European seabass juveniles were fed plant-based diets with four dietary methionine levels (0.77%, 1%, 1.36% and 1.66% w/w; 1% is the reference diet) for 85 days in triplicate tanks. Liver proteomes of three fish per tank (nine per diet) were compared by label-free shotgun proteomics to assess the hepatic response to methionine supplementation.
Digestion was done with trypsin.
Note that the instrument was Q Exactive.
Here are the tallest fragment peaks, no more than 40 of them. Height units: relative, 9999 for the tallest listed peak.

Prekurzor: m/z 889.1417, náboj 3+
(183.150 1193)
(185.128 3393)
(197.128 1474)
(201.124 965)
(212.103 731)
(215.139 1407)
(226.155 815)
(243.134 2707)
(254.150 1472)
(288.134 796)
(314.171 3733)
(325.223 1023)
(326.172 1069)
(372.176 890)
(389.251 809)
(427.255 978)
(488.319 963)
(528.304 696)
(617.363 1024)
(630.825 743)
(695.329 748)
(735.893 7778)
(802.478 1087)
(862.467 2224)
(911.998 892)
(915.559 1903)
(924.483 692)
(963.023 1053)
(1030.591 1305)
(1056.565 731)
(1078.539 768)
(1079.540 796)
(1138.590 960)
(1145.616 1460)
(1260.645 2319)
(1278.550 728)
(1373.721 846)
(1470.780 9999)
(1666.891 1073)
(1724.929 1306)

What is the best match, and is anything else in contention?
ALELEWTVGPVPIDDDLGKEVITR, almost certain

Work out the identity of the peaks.
y3 (389.25); y4 (488.32); y5 (617.36); y7 (802.48); y8 (915.56); y9 (1030.59); y10 (1145.62); y11 (1260.65); y11++ (630.83); y12 (1373.72); y13 (1470.78); y13++ (735.89); y15 (1666.89); y16++ (862.47); y17++ (912.00); b2 (185.13); b3 (314.17); b4 (427.26); b8-H2O (924.48); int PV (197.13); int TV (201.12); int IT (215.14); int LE (243.13); int VGP (254.15); int WT (288.13); int PID (326.17); int ELE (372.18)

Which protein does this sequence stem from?
Alpha-mannosidase (A0A8C4GJ94), residues 701 to 724 (other genes whose proteins hold it: 8).

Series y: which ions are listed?
y3, y4, y5, y7, y8, y9, y10, y11, y12, y13, y15, y16 and y17.